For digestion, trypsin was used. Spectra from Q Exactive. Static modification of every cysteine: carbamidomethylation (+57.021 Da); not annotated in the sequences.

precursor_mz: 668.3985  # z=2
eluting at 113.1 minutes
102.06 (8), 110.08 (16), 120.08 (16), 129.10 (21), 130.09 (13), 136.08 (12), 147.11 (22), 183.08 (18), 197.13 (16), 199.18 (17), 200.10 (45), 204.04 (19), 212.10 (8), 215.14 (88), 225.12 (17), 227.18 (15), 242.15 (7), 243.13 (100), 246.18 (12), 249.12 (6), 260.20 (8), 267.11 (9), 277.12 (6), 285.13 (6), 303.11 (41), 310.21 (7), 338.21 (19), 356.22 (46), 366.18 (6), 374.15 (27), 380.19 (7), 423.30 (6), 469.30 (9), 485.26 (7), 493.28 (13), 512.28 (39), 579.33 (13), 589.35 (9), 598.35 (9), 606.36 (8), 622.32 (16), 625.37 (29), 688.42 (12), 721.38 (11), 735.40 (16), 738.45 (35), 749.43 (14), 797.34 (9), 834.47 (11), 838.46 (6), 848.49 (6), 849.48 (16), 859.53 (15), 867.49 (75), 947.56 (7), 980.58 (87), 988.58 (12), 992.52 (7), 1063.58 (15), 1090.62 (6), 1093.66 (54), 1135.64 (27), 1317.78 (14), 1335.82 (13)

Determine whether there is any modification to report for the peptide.
No.

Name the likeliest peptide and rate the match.
- ELLLEILHEVK (very strong, 99%)

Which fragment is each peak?
102.06 = a1, 129.10 = y1-H2O, 130.09 = y1-NH3, 147.11 = y1, 199.18 = internal-LL-CO, 215.14 = a2, 225.12 = b2-H2O, 227.18 = internal-LL, 243.13 = b2, 246.18 = y2, 267.11 = internal-HE, 338.21 = b3-H2O, 356.22 = b3, 366.18 = internal-HEV, 380.19 = internal-LHE, 469.30 = b4, 493.28 = internal-EILH, 512.28 = y4, 598.35 = b5, 625.37 = y5, 738.45 = y6, 849.48 = y7-H2O, 867.49 = y7, 980.58 = y8, 1090.62 = b9, 1093.66 = y9
Likely interfering peptide: HFYWYLTNEGIQYLR, 3+, precursor 668.33. Ions: 285.13 = b2, 579.33 = y4, 749.43 = y6, 797.34 = b5, 992.52 = y8